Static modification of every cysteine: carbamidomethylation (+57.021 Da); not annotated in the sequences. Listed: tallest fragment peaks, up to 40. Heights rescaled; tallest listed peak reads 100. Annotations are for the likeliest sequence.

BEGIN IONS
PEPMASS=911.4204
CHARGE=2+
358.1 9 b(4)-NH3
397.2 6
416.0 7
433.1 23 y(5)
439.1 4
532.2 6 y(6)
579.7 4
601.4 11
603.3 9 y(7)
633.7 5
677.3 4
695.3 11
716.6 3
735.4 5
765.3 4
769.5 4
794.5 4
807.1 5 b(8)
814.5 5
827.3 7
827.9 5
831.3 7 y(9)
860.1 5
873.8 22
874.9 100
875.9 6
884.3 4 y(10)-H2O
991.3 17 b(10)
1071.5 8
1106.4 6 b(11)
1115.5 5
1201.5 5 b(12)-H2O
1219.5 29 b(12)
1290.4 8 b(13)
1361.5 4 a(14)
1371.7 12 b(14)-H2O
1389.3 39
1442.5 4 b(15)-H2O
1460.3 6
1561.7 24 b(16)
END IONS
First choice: SGETEDSTIADIAVATNAG
Certainty: fairly high, 90%
Close rivals: -
Modified residues: none; Elemental formula: C73H120N20O34; Theoretical neutral mass: 1820.8276 Da; Mass error: -0.7 ppm; Share of listed intensity explained: 39%; Backbone bonds with an ion: 7 of 18; From protein: Enolase (eno, P37869); Species: Bacillus subtilis; Precursor neutral mass: 1820.826 Da; Specificity: one end was not made by the enzyme; Residues the ladder does not order: S1-T8, I9-A10, A15-T16, N17-G19

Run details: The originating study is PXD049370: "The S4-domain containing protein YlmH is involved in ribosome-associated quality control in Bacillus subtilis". Sample organism: Bacillus subtilis subsp. subtilis str. 168. Recorded for this sample: strain: 168; material: cells; medium: LB; extract: anti-FLAG affinity pull-down, in-gel tryptic digest. Protease for the digest: trypsin. The instrument was Q Exactive Plus. Fragment m/z values are accurate only to about 0.5.